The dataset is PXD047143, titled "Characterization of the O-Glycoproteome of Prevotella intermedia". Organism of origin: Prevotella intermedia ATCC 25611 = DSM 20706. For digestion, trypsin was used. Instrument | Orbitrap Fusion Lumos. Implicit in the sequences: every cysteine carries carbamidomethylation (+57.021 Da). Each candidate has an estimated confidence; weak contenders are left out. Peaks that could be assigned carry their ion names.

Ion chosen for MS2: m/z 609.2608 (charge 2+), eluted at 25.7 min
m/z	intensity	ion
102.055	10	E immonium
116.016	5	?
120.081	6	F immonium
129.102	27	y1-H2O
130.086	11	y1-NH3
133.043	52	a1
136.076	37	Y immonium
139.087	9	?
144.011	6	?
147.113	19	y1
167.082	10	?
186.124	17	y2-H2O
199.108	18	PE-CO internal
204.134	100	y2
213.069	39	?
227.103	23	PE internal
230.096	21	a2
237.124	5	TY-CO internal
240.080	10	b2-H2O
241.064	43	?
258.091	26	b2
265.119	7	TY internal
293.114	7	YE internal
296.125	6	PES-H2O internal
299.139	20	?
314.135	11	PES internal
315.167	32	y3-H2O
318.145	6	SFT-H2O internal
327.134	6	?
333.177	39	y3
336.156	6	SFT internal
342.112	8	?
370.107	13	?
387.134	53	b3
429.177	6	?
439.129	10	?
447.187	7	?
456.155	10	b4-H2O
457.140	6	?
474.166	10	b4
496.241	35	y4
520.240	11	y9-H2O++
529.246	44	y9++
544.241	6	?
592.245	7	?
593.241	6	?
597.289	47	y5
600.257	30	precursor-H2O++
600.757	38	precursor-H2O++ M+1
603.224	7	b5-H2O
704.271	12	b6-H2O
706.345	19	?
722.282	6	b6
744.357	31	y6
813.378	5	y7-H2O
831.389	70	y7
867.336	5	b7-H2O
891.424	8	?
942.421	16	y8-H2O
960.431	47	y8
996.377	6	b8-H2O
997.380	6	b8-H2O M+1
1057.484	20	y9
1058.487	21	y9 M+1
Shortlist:
1. CPESFTYEGK - confident
Mods: only the fixed ones
Formula: C53H76N12O19S
Monoisotopic mass: 1216.5070 Da
Precursor error: +0.0 ppm
Matched intensity: 81%
Cleavages seen: 9 of 9
Observed mass: 1216.507 Da
Residues the ladder does not order: none